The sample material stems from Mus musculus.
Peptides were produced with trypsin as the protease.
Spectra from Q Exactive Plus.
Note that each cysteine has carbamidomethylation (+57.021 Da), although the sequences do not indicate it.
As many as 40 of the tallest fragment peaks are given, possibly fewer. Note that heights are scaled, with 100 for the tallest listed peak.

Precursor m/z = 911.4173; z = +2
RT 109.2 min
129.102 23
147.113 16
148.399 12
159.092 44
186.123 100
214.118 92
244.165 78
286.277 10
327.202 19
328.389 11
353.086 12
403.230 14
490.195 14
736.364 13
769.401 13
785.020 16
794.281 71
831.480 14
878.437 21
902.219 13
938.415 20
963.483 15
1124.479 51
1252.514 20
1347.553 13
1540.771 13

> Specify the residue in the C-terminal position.
That is lysine (K).

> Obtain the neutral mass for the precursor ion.
1820.820 Da, from (m/z − 1.00728) × 2.

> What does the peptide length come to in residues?
It contains 16 residues.

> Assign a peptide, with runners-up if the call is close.
NVLGWQDAN[Deamidated]STEFDPK [0.90]

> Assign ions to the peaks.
{"y1-H2O": 129.102, "y1": 147.113, "Imm-W": 159.092, "a2": 186.123, "b2": 214.118, "y2": 244.165, "b3": 327.202, "y6": 736.364, "y8": 938.415, "y10": 1124.479, "y11": 1252.514}